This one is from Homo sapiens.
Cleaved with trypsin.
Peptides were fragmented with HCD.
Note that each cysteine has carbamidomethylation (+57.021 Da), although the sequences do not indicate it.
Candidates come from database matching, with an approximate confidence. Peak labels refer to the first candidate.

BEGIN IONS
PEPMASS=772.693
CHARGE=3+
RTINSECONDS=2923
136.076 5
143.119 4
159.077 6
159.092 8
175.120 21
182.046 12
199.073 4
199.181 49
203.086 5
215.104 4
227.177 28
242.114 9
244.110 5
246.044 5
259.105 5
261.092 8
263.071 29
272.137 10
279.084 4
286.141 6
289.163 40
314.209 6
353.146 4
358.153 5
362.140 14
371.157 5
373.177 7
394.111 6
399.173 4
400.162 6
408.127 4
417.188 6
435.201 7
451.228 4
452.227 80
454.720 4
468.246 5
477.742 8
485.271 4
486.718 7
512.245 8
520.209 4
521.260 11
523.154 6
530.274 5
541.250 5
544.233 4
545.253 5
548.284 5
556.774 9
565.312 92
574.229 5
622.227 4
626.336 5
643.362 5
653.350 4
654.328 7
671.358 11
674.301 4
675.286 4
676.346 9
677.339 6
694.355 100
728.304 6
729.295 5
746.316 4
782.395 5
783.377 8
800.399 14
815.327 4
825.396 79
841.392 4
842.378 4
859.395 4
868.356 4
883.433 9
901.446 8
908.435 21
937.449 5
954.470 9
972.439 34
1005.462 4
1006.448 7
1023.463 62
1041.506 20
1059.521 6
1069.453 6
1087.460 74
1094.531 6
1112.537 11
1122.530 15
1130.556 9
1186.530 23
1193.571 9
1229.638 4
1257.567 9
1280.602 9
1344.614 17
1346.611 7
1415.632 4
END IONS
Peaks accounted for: 175.120 (y(1)), 289.163 (y(2)), 452.227 (y(3)), 565.312 (y(4)), 694.355 (y(5)), 825.396 (y(6)), 972.439 (y(7)), 486.718 (y(7)^2), 1087.460 (y(8)), 544.233 (y(8)^2), 1186.530 (y(9)), 1257.567 (y(10)), 1415.632 (y(12)), 227.177 (b(2)), 314.209 (b(3)), 485.271 (b(5)), 671.358 (b(6)), 800.399 (b(7)), 901.446 (b(8)), 1059.521 (b(10)), 1130.556 (b(11)), 272.137 (y(2)-NH3), 435.201 (y(3)-NH3), 548.284 (y(4)-NH3), 676.346 (y(5)-H2O), 908.435 (y(7)-CH4SO), 454.720 (y(7)-CH4SO^2), 1023.463 (y(8)-CH4SO), 1069.453 (y(8)-H2O), 1122.530 (y(9)-CH4SO), 1193.571 (y(10)-CH4SO), 1280.602 (y(11)-CH4SO), 468.246 (b(5)-NH3), 653.350 (b(6)-H2O), 654.328 (b(6)-NH3), 782.395 (b(7)-H2O), 783.377 (b(7)-NH3), 883.433 (b(8)-H2O), 954.470 (b(9)-H2O), 1041.506 (b(10)-H2O), 1112.537 (b(11)-H2O), 199.181 (a(2)), 643.362 (a(6)), 159.077 (AS internal), 215.104 (VD internal), 244.110 (GW internal), 259.105 (SNG internal), 261.092 (ME internal), 263.071 (DM[+15.9949] internal), 279.084 (M[+15.9949]M internal), 286.141 (AVD internal), 358.153 (NGW internal), 362.140 (VDM[+15.9949] internal), 373.177 (SAVD internal), 394.111 (DM[+15.9949]M internal), 408.127 (M[+15.9949]ME internal), 523.154 (DM[+15.9949]ME internal), 136.076 (Y immonium), 159.092 (W immonium)
Interpretation: LLSNGWETASAVDM[+15.9949]MELYNR, probability 0.95
Mods: oxidation on M14
Chemical formula: C99H154N26O34S2
Calculated monoisotopic mass: 2315.0562 Da
Bond coverage: 16 of 19
Protein: Leucine carboxyl methyltransferase 1 (LCMT1, Q9UIC8)
Location: 268-287
Residues the ladder does not order: N4-G5, A9-S10